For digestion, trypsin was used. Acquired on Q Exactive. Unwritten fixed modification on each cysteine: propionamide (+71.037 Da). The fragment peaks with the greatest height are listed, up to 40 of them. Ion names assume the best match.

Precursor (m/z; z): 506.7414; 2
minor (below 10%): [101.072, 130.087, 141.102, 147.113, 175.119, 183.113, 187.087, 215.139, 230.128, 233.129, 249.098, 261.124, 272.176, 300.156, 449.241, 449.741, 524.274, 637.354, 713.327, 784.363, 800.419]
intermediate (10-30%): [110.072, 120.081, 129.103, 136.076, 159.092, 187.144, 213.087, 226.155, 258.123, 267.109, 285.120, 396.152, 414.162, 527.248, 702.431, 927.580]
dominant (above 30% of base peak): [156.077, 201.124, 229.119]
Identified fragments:
  110.07 immonium H
  156.08 y_1
  159.09 immonium W
  201.12 a_2
  229.12 b_2
  230.13 int AW-CO
  258.12 int AW
  267.11 y_2-H2O
  285.12 y_2
  300.16 b_3
  396.15 y_3-H2O
  414.16 y_3
  527.25 y_4
  713.33 y_5
  784.36 y_6
Putative peptide: DLAWIEEH (secure)
Formula: C46H65N11O15; Matched intensity: 59%; Cleavages seen: 6 of 7; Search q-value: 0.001; Termini: one end was not made by the enzyme; Residues whose order the peaks leave open: D1-L2